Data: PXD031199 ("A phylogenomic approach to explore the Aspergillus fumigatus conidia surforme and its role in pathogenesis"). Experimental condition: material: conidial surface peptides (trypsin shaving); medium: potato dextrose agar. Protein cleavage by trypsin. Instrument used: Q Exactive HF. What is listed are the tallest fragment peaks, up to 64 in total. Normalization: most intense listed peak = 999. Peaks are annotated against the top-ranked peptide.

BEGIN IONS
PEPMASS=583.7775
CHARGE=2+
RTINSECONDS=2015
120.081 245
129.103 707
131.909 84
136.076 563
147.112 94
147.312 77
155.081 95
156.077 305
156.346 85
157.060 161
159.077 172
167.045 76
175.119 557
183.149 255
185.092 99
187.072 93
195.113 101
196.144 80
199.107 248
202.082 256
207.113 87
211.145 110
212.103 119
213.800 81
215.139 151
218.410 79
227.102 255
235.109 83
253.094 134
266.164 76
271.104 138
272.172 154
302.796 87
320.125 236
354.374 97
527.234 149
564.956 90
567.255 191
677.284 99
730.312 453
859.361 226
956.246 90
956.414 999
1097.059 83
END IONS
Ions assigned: 136.076 (Y immonium); 175.119 (y1+); 183.149 (a2+); 195.113 (int PP); 199.107 (int PE-CO); 211.145 (b2+); 227.102 (int PE); 527.234 (y9++); 567.255 (y5+); 730.312 (y6+); 859.361 (y7+); 956.414 (y8+)
Candidates:
1) IPPEYGYGDR - high, 99%
Formula: C53H75N13O17
Calculated mass: 1165.5404 Da
Cleavages seen: 6 of 9
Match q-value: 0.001
Peptide ends: one end was not made by the enzyme
Stretches of unproven order: G6-D9